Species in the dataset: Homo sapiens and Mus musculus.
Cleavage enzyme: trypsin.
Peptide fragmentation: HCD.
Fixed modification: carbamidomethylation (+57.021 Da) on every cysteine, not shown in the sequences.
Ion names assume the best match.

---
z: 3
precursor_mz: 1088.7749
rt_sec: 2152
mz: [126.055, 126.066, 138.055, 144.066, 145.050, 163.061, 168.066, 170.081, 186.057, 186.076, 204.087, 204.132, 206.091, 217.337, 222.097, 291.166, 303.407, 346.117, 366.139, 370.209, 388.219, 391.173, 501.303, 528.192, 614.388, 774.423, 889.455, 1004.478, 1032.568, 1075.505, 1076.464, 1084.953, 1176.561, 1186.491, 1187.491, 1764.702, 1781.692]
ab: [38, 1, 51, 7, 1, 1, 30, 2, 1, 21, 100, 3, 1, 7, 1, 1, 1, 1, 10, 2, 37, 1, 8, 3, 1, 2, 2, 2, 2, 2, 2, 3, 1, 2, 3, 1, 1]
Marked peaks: 138.055 (ox HexNAc fragment); 144.066 (ox HexNAc fragment); 168.066 (ox HexNAc-2H2O); 186.076 (ox HexNAc-H2O); 204.087 (ox HexNAc); 204.132 (y2+); 291.166 (y3+); 346.117 (b3+); 366.139 (ox HexHexNAc); 370.209 (y4-H2O+); 388.219 (y4+); 501.303 (y5+); 528.192 (ox Hex2HexNAc); 614.388 (y6+); 774.423 (y7+); 889.455 (y8+); 1004.478 (y9+); 1075.505 (y10+); 1084.953 (Y0++); 1176.561 (y11+); 1186.491 (Y1++); 1781.692 (b16+)
Suggested sequence: GQCGTCTN(+1095.40)NTADDCILPSGK (confidence 90%)
Mods: an N-glycan of composition HexNAc3Hex3 on N8
Calculated monoisotopic mass: 3263.2898 Da
Error: +4.0 ppm
Explained intensity: 82%
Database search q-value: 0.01
Residues whose order the peaks leave open: G1-C3, G4-N9, G19-K20